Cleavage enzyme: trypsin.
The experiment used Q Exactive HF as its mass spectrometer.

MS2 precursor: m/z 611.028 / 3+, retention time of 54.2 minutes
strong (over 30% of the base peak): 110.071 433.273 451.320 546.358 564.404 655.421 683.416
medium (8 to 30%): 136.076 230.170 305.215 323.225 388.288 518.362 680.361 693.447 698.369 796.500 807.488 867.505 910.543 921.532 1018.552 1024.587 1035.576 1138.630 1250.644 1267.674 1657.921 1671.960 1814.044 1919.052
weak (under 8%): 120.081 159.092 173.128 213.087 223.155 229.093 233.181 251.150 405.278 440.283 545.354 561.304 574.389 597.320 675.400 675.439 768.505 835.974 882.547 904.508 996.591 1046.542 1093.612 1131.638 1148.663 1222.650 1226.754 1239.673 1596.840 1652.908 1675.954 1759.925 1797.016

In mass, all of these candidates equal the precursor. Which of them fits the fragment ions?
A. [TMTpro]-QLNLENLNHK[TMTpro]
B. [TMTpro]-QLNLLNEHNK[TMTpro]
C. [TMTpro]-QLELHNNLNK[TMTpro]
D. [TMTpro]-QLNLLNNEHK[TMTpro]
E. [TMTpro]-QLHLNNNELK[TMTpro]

E, i.e. [TMTpro]-QLHLNNNELK[TMTpro]. b and y ions matched to peaks: 3 for A, 3 for B, 4 for C, 3 for D and 15 for E.

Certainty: 0.99
Fragment annotation:
451.320 y1+
564.404 y2+
693.447 y3+
807.488 y4+
921.532 y5+
1035.576 y6+
1148.663 y7+
433.273 b1+
546.358 b2+
683.416 b3+
796.500 b4+
910.543 b5+
1024.587 b6+
1138.630 b7+
1267.674 b8+
675.439 y3-H2O+
904.508 y5-NH3+
1018.552 y6-NH3+
1131.638 y7-NH3+
561.304 b7-NH3++
1250.644 b8-NH3+
405.278 a1+
518.362 a2+
655.421 a3+
768.505 a4+
882.547 a5+
996.591 a6+
1239.673 a8+
223.155 int. LH-CO
229.093 int. NN
251.150 int. LH
110.071 Imm-H
305.215 cleaved tag